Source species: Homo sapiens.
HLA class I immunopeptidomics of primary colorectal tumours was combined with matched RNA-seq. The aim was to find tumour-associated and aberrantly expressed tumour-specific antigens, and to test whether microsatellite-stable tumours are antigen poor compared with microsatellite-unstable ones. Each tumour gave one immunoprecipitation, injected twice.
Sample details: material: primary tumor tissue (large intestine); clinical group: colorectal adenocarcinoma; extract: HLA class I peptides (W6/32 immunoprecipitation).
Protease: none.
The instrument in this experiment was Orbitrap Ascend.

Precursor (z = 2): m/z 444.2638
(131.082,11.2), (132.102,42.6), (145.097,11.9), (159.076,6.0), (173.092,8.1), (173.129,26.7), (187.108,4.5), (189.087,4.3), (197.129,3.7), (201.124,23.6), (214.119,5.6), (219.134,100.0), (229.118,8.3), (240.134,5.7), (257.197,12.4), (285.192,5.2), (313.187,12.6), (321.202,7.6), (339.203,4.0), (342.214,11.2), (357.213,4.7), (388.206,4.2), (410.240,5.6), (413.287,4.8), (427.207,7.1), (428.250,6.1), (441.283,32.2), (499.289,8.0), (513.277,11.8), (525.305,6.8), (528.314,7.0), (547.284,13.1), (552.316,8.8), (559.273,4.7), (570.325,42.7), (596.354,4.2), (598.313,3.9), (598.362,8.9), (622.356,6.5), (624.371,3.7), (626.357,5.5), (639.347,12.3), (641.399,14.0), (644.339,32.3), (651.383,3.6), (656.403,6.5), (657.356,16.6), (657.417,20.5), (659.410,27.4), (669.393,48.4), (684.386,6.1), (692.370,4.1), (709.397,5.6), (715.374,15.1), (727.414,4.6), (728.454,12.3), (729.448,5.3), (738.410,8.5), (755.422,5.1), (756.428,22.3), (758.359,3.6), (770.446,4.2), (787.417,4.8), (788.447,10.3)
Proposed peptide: VEKAAAVSL (prob. 0.99)
Modifications: none
Molecular formula: C39H70N10O13
Theoretical neutral mass: 886.5124 Da
Intensity explained: 54%
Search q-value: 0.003
Neutral mass: 886.513 Da
Residues whose order the peaks leave open: none
Labelled peaks: 219.134 -> y2; 669.393 -> b7; 570.325 -> b6; 132.102 -> y1; 659.410 -> y7; 201.124 -> a2; 756.428 -> b8; 641.399 -> y7-H2O; 313.187 -> internal AAAV; 342.214 -> internal KAAA; 788.447 -> y8; 552.316 -> b6-H2O; 738.410 -> b8-H2O; 229.118 -> b2; 499.289 -> b5; 321.202 -> y7-H2O++; 428.250 -> b4; 410.240 -> b4-H2O; 214.119 -> internal AAA; 357.213 -> b3; 187.108 -> internal VS; 770.446 -> y8-H2O; 339.203 -> b3-H2O; 651.383 -> b7-H2O